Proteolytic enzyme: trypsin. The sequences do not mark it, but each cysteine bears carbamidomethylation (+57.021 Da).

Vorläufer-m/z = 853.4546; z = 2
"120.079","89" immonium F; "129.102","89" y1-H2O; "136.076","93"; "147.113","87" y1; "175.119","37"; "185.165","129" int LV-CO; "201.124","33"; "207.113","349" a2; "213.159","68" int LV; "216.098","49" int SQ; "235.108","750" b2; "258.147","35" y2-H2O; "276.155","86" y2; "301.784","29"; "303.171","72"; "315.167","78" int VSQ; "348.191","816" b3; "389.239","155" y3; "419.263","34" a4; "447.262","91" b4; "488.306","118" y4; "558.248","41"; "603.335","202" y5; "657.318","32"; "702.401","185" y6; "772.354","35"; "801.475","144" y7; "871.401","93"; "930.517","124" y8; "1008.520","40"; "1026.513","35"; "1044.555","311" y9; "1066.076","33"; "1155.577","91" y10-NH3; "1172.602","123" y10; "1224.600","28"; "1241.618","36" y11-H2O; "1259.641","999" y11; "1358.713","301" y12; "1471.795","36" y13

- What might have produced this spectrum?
  1) SFLVSQNEVVDVLEK (prob. 99%)

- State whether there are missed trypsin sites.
  None.